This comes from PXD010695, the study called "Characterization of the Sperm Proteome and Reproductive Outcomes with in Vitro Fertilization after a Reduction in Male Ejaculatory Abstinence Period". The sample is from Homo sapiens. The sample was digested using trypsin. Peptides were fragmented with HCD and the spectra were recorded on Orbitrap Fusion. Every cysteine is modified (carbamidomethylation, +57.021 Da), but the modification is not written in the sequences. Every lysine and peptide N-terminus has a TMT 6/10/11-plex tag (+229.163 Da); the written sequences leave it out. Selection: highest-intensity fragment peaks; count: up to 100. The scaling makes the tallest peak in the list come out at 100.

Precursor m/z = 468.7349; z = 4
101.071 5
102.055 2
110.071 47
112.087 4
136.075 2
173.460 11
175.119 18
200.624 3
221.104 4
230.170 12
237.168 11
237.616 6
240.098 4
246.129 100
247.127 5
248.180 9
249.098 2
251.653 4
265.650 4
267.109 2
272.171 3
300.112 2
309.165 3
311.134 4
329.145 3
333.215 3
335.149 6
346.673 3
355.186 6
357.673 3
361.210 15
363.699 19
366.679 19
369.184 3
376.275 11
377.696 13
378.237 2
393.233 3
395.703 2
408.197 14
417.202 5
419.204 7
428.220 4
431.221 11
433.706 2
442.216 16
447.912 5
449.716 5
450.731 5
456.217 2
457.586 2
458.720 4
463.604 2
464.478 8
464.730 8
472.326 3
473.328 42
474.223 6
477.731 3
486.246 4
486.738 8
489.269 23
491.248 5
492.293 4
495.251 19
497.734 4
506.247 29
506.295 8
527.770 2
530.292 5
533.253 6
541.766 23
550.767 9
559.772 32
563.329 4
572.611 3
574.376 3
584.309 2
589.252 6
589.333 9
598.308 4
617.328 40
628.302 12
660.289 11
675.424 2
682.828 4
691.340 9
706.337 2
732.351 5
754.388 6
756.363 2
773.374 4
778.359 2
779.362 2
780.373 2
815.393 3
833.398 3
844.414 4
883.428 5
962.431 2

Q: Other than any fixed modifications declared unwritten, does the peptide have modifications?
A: Negative.

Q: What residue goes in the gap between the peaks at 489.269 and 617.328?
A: Subtraction gives 128.059, which matches the residue mass of glutamine (Q) (128.059).

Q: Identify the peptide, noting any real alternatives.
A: MQQHEQALADCRR
Confidence in the match: confident

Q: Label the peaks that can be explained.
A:
175.12  y1
491.25  y3
246.13  y3++
395.70  y6++
431.22  y7++
495.25  y8++
559.77  y9++
628.30  y10++
419.20  y10+++
756.36  y12++
361.21  b1
489.27  b2
617.33  b3
754.39  b4
377.70  b4++
883.43  b5
442.22  b5++
506.25  b6++
541.77  b7++
598.31  b8++
691.34  b10++
474.22  y3-NH3
237.62  y3-NH3++
589.25  y4-NH3
660.29  y5-NH3
773.37  y6-NH3
844.41  y7-NH3
486.25  y8-H2O++
486.74  y8-NH3++
550.77  y9-H2O++
369.18  b4-NH3++
433.71  b5-NH3++
497.73  b6-NH3++
533.25  b7-NH3++
682.83  b10-NH3++
333.22  a1
589.33  a3
464.48  parent-NH3++++
249.10  internal HE-H2O
267.11  internal HE
311.13  internal EQA-H2O
329.15  internal EQA
101.07  imm. Q
102.06  imm. E
110.07  imm. H
112.09  imm. R-NH3
230.17  intact tag
464.73  parent-NH3++++ iso1
Probable second peptide in the scan: YHSDTTPK, charge 3, m/z 469.59; its peaks: y1 376.28, y2 473.33, b2 530.29, y3 574.38, y4 675.42, b4 732.35, b5 833.40